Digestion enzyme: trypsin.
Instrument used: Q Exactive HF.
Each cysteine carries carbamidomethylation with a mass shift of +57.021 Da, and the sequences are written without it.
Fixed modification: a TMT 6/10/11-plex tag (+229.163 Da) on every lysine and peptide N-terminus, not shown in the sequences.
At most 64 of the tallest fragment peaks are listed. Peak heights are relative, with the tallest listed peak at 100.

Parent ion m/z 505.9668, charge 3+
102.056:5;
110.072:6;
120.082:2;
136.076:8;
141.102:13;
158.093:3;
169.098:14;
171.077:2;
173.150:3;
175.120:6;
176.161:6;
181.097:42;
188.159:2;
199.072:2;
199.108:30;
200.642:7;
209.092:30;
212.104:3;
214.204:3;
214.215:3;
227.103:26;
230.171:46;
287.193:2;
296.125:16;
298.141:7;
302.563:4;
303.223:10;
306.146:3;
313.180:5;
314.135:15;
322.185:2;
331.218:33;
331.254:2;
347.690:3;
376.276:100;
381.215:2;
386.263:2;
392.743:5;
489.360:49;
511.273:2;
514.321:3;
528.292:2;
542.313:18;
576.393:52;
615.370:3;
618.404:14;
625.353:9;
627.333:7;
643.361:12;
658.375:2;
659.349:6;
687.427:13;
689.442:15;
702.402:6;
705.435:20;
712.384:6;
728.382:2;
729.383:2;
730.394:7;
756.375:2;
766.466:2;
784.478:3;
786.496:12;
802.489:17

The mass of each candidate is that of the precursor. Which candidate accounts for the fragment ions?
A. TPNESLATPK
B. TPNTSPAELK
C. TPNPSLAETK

Option B, TPNTSPAELK. How many b and y ions does each candidate match? 3 for A, 9 for B and 3 for C.

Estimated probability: 99%
Fragment matches: imm. E = 102.056, intact tag = 230.171, internal-PAE = 298.141, a1 = 303.223, b1 = 331.218, y1 = 376.276, y2 = 489.360, a3 = 514.321, b3 = 542.313, a4 = 615.370, y3 = 618.404, b4-H2O = 625.353, b4 = 643.361, y4 = 689.442, a5 = 702.402, b5-H2O = 712.384, b5 = 730.394, y5 = 786.496